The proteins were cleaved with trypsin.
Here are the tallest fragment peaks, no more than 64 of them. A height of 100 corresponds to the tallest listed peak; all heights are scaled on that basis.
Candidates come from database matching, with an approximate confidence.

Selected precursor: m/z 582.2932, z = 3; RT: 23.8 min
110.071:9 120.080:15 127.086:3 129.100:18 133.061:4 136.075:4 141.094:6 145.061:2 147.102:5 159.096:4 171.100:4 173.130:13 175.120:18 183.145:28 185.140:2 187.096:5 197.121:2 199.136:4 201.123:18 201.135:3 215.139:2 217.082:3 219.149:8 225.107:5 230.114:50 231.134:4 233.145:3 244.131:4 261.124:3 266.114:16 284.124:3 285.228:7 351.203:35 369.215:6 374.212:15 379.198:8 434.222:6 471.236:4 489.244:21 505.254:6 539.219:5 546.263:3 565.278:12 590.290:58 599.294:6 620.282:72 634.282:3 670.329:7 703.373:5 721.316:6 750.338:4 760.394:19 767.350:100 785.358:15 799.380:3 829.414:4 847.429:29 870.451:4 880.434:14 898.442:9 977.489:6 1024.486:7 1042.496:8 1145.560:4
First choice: VFSHQADLSGITDQAR [99%]
PTMs: none
Molecular formula: C74H117N23O26
Cleavages seen: 11 of 15
Measured neutral mass: 1743.858 Da
Interpreted peaks: y1 = 175.120 | y3 = 374.212 | y4 = 489.244 | y5 = 590.290 | y6 = 703.373 | y7 = 760.394 | y8 = 847.429 | b4 = 471.236 | b5 = 599.294 | b6 = 670.329 | b7 = 785.358 | b8 = 898.442 | b10 = 1042.496 | y8-H2O = 829.414 | y11-NH3++ = 565.278 | b7-H2O = 767.350 | b8-H2O = 880.434 | b10-H2O = 1024.486 | a2 = 219.149 | a8 = 870.451 | int SG = 145.061 | int LS-CO = 173.130 | int LS = 201.123 | int IT = 215.139 | int TD = 217.082 | imm(H) = 110.071 | imm(F) = 120.080
Apparently also in the isolation window: EGPIFGEQMR [z=2] - b3 = 284.124 | y3 = 434.222 | y5 = 620.282 | y8 = 977.489